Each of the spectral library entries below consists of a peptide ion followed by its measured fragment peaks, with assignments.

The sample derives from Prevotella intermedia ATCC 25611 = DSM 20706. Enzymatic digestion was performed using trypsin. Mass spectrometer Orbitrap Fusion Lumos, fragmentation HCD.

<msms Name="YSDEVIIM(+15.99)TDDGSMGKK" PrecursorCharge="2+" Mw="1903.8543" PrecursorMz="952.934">
<mz>108.106 110.071 120.077 129.102 130.223 133.901 136.076 138.595 138.949 146.471 150.309 154.917 158.309 163.627 175.119 178.237 178.247 180.181 180.900 197.430 200.325 216.849 229.118 245.077 249.408 267.776 283.536 312.563 315.167 332.110 344.145 350.778 366.130 413.167 431.177 467.178 477.165 495.173 566.248 574.480 594.242 607.323 707.321 722.347 774.317 793.257 820.405 935.396 938.425 1021.462 1085.456 1134.543 1198.543 1247.629 1311.633 1425.798 1488.149 1880.617</mz>
<rel_int>12.0 11.8 12.9 30.8 13.3 12.9 40.7 15.1 13.1 13.6 14.5 15.2 15.1 15.7 19.8 33.4 66.1 17.6 19.2 14.4 15.5 20.9 21.4 41.4 18.7 20.4 19.2 22.8 19.4 37.4 33.1 18.6 35.9 22.3 49.3 32.1 31.9 70.2 37.8 20.8 38.7 66.2 33.5 37.4 20.7 22.8 21.3 22.2 49.5 90.7 65.5 100.0 68.5 79.7 57.2 21.1 21.3 24.6</rel_int>
<label>"" "" "" "y1-H2O" "" "" "Imm-Y" "" "" "" "" "" "" "" "" "" "" "" "" "" "" "" "" "" "" "" "" "" "" "SDE internal" "DEV internal" "" "b3" "" "SDEV internal" "a4" "b4-H2O" "b4" "a5" "" "b5" "y6" "b6" "y7" "" "" "b7" "" "y9" "y10-CH4SO" "y10" "y11-CH4SO" "y11" "y12-CH4SO" "y12" "" "" ""</label>
</msms>
Estimated probability: 0.99

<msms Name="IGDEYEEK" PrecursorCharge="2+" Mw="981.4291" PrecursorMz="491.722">
<mz>84.080 86.096 102.055 105.066 110.071 116.070 120.080 129.102 130.086 136.076 143.118 147.113 155.081 157.133 171.113 173.092 175.119 178.244 183.076 183.113 185.128 187.144 197.129 201.087 215.138 229.118 230.077 239.114 241.075 258.145 259.091 276.155 286.140 288.203 296.161 314.182 316.114 378.207 384.207 391.184 414.271 425.726 434.731 436.271 439.219 470.219 540.290 547.309 553.263 554.245 600.349 627.358 630.346 651.265 668.289 679.350 697.304 743.443 771.365 781.373 796.397 812.332 869.352 881.424</mz>
<rel_int>15.4 100.0 7.3 6.2 11.5 3.9 10.5 32.9 12.1 9.4 3.6 21.3 10.8 9.9 6.4 11.7 11.2 10.1 8.3 3.3 5.8 3.6 3.5 5.8 3.4 4.1 4.2 4.5 5.2 12.8 3.8 15.4 3.8 12.5 4.0 5.5 5.3 3.8 10.2 5.2 9.6 4.5 5.6 6.5 6.1 4.0 3.2 3.3 11.3 5.0 3.2 16.3 3.7 4.8 30.7 3.6 7.1 14.6 4.0 14.6 3.5 7.0 39.0 3.9</rel_int>
<label>"Imm-K-NH3" "Imm-L/I" "Imm-E" "" "" "" "" "y1-H2O" "y1-NH3" "Imm-Y" "a2" "y1" "" "" "b2" "" "" "" "" "" "" "" "" "" "" "" "" "" "" "a3" "" "y2" "b3" "" "" "" "" "" "" "" "" "" "" "" "" "" "" "" "" "" "" "" "" "" "" "" "y5" "" "" "" "" "y6" "y7" ""</label>
</msms>
Estimated probability: 0.98